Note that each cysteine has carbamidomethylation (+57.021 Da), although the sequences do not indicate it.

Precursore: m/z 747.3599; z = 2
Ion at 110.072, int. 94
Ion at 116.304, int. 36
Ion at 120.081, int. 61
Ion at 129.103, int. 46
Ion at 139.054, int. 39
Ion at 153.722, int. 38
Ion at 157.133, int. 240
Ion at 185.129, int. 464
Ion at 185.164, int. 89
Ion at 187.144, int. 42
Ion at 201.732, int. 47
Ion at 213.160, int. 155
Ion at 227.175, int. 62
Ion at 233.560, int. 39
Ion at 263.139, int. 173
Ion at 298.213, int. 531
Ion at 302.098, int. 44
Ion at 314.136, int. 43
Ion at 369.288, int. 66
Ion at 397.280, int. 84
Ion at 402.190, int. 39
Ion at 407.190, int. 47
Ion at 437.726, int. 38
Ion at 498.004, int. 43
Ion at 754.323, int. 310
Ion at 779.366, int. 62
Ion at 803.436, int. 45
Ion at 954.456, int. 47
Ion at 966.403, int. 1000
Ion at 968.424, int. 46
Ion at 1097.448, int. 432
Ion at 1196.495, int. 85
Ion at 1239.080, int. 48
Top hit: AILVMPDTMSMER
Estimated probability: 0.90
Other candidates: none
Chemical formula: C62H108N16O20S3 | Precursor error: -2.4 ppm | Cleavages seen: 5 of 12 | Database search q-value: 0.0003 | Observed mass: 1492.705 Da | Residues the ladder does not order: A1-I2, P6-D7, T8-R13
Assignments:
Ion at 110.072, int. 94 "n/a"
Ion at 116.304, int. 36 "n/a"
Ion at 120.081, int. 61 "n/a"
Ion at 129.103, int. 46 "n/a"
Ion at 139.054, int. 39 "n/a"
Ion at 153.722, int. 38 "n/a"
Ion at 157.133, int. 240 "a2"
Ion at 185.129, int. 464 "b2"
Ion at 185.164, int. 89 "int(LV-CO)"
Ion at 187.144, int. 42 "n/a"
Ion at 201.732, int. 47 "n/a"
Ion at 213.160, int. 155 "int(LV)"
Ion at 227.175, int. 62 "int(IL)"
Ion at 233.560, int. 39 "n/a"
Ion at 263.139, int. 173 "n/a"
Ion at 298.213, int. 531 "b3"
Ion at 302.098, int. 44 "n/a"
Ion at 314.136, int. 43 "int(PDT)"
Ion at 369.288, int. 66 "a4"
Ion at 397.280, int. 84 "b4"
Ion at 402.190, int. 39 "n/a"
Ion at 407.190, int. 47 "n/a"
Ion at 437.726, int. 38 "n/a"
Ion at 498.004, int. 43 "n/a"
Ion at 754.323, int. 310 "y6"
Ion at 779.366, int. 62 "n/a"
Ion at 803.436, int. 45 "n/a"
Ion at 954.456, int. 47 "n/a"
Ion at 966.403, int. 1000 "y8"
Ion at 968.424, int. 46 "n/a"
Ion at 1097.448, int. 432 "y9"
Ion at 1196.495, int. 85 "y10"
Ion at 1239.080, int. 48 "n/a"

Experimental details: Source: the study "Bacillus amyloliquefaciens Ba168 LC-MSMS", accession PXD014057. Species of origin: Bacillus amyloliquefaciens. Experimental condition: strain: Ba168 (CGMCC 6462); material: culture supernatant proteins; medium: inorganic nitrogen medium (glucose, ammonium sulfate); time: 72 h; extract: ammonium sulfate precipitate, tryptic digest. Proteins were cut into peptides with trypsin. Instrument for these spectra: Q Exactive.